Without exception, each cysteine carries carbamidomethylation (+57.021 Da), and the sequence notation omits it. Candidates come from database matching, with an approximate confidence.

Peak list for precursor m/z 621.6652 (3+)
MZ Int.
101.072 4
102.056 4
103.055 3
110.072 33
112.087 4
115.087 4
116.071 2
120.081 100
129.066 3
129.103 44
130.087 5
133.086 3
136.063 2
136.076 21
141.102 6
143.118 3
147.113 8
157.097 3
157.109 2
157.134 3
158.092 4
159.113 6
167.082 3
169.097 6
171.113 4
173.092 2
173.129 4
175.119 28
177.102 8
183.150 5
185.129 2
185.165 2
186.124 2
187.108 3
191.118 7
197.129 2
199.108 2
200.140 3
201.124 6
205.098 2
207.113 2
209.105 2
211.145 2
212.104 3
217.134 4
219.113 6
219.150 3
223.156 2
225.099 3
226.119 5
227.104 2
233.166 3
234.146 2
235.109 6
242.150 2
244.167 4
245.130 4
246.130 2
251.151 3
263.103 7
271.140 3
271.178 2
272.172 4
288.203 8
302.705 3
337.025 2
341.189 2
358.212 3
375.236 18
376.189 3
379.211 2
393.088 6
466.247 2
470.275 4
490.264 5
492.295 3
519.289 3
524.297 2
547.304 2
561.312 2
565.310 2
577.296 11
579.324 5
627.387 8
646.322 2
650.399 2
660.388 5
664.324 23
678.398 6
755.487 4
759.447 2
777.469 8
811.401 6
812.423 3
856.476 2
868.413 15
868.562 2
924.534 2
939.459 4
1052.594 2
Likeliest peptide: IGAIHSVVFAGFSSDSLR 99%
Modified residues: none; Chemical formula: C84H131N23O25; Theoretical neutral mass: 1861.9686 Da; Backbone bonds with an ion: 15 of 17; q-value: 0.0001; Source protein: Acetyl-coenzyme A synthetase (acu-5, P16929); Location: 173-190; Taxon: Neurospora crassa; Precursor neutral mass: 1861.974 Da
Ion assignments: 175.119 is y1 | 288.203 is y2 | 375.236 is y3 | 490.264 is y4 | 577.296 is y5 | 664.324 is y6 | 811.401 is y7 | 868.413 is y8 | 939.459 is y9 | 171.113 is b2 | 242.150 is b3 | 492.295 is b5 | 579.324 is b6 | 678.398 is b7 | 777.469 is b8 | 924.534 is b9 | 1052.594 is b11 | 157.109 is y1-H2O | 158.092 is y1-NH3 | 271.178 is y2-NH3 | 358.212 is y3-NH3 | 646.322 is y6-H2O | 561.312 is b6-H2O | 660.388 is b7-H2O | 759.447 is b8-H2O | 143.118 is a2 | 650.399 is a7 | 101.072 is internal GA-CO | 129.066 is internal GA | 157.134 is internal AI-CO | 159.113 is internal SV-CO | 169.097 is internal SV-H2O | 173.129 is internal SL-CO | 177.102 is internal GF-CO | 185.129 is internal AI | 187.108 is internal SV | 191.118 is internal FA-CO | 201.124 is internal SL | 205.098 is internal GF | 207.113 is internal FS-CO | 219.113 is internal FA | 223.156 is internal IH-CO | 225.099 is internal HS | 235.109 is internal FS | 251.151 is internal IH | 379.211 is internal GAIH | 110.072 is imm. H | 112.087 is imm. R-NH3 | 120.081 is imm. F

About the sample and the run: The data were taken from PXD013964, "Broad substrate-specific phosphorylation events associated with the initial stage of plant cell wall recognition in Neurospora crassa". Taxon: Neurospora crassa. The protein sample was treated with trypsin for digestion. These spectra were measured on Q Exactive.